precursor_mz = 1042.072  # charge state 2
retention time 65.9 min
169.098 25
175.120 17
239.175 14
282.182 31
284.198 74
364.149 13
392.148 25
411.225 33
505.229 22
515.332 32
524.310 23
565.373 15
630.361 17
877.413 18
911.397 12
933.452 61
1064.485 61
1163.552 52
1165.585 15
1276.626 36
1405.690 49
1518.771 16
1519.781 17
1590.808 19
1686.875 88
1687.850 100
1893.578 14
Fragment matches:
y_1: 175.12
y_4: 515.33
y_5: 630.36
y_8: 933.45
y_9: 1064.49
y_10: 1163.55
y_11: 1276.63
y_12: 1405.69
y_13: 1518.77
y_15: 1686.88
b_3: 284.20
b_6: 565.37
internal PA: 169.10
internal LPA: 282.18
internal PALE: 411.23
internal PALEI: 524.31
y_13 13C: 1519.78
Rank 1: LGILPALEIVMGMDDLQVR (0.99)
Mods: none
Molecular formula: C92H159N23O27S2
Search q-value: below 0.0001
Measured neutral mass: 2082.129 Da

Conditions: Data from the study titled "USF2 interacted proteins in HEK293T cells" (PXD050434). The biological source of the sample is Homo sapiens. Experimental condition: strain: HEK293T; material: cells; genotype: overexpression of GFP-USF2; treatment: GFP-Trap pull-down (bait GFP-USF2); extract: GFP-Trap eluate. Digestion enzyme: trypsin. The peptide ions were fragmented by HCD; the mass spectrometer was Orbitrap Exploris 240.